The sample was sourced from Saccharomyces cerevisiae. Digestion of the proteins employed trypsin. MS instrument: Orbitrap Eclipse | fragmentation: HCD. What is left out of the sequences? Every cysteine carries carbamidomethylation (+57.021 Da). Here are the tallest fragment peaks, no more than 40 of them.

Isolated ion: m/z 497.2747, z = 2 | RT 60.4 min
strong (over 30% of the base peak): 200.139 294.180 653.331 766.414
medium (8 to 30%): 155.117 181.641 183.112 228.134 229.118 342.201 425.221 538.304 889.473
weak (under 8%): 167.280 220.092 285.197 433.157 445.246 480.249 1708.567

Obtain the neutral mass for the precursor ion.
992.535 Da. Working: subtract the proton mass 1.00728 from the m/z, then multiply by 2.

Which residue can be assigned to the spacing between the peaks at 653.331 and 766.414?
The gap equals 113.083 and corresponds to leucine or isoleucine (L/I), which has a residue mass of 113.084.

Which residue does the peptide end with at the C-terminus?
Lysine, i.e. K.

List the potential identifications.
NILDLMFK - 99%

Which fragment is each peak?
200.139,a2
766.414,y6
294.180,y2
653.331,y5
538.304,y4
342.201,internal ILD
228.134,b2
425.221,y3
229.118,internal LD

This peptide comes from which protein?
Serine/threonine-protein kinase TOR1 (TOR1, P35169), residues 474 to 481.

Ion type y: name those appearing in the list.
y2, y3, y4, y5 and y6.